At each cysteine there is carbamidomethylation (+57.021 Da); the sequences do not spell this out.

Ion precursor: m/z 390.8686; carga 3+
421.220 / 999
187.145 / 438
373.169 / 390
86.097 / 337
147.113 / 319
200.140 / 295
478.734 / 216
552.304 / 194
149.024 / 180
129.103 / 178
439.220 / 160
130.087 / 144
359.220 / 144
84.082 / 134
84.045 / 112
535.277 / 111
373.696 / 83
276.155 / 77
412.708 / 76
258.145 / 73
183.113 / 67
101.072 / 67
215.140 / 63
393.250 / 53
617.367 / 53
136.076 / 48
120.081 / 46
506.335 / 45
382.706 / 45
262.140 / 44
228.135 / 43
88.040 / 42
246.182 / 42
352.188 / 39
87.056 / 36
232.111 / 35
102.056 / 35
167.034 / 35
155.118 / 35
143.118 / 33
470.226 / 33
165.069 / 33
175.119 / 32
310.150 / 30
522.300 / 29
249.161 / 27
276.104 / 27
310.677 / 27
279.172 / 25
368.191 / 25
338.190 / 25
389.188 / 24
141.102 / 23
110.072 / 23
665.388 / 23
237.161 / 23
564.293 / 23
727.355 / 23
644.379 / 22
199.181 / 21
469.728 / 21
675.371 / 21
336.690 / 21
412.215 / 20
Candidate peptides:
1) TLDPYRYSR (0.99)
Modifications: none
Chemical formula: C52H79N15O16
Calculated monoisotopic mass: 1169.5829 Da
Error: +0.9 ppm
Bond coverage: 5 of 8
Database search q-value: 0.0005
Protein: Guanidino acid hydrolase, mitochondrial (Agmat, A2AS89)
Observed mass: 1169.584 Da
Fragment matches: y1 at 175.119 | y6++ at 421.220 | y7++ at 478.734 | y8++ at 535.277 | b2 at 215.140 | b6++ at 373.696 | y4-NH3 at 564.293 | y5-NH3 at 727.355 | y6-H2O++ at 412.215 | y6-NH3++ at 412.708 | y7-H2O++ at 469.728 | y7-NH3++ at 470.226 | a2 at 187.145 | L/I immonium at 86.097 | D immonium at 88.040 | Y immonium at 136.076

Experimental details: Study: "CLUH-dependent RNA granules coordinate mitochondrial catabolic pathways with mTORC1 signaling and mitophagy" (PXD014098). The material is from Mus musculus. Sample details: material: primary hepatocytes; genotype: liver-specific Cluh knockout. Enzyme: trypsin. Peptides were fragmented with HCD and the spectra were recorded on Q Exactive.